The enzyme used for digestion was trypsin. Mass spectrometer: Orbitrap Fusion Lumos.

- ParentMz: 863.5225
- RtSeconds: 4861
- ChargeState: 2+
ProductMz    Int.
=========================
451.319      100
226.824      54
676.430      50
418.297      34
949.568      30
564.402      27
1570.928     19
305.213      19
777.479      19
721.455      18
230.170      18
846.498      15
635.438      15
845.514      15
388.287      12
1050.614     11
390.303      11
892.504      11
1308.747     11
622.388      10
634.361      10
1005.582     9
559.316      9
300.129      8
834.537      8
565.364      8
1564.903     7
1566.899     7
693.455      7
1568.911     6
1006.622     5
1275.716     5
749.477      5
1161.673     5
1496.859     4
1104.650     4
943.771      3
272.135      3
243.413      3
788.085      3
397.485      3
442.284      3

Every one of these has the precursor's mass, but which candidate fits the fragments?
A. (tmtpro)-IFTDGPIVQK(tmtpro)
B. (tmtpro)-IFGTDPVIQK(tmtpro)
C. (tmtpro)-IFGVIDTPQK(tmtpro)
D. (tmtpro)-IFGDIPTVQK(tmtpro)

The answer is C.

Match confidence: 99%
Interpreted peaks:
- y1, 451.319
- y3, 676.430
- y4, 777.479
- y5, 892.504
- y6, 1005.582
- y7, 1104.650
- y8, 1161.673
- y9, 1308.747
- b1, 418.297
- b2, 565.364
- b3, 622.388
- b4, 721.455
- b5, 834.537
- b6, 949.568
- b7, 1050.614
- b9, 1275.716
- a1, 390.303
- a4, 693.455
- cleaved tag, 305.213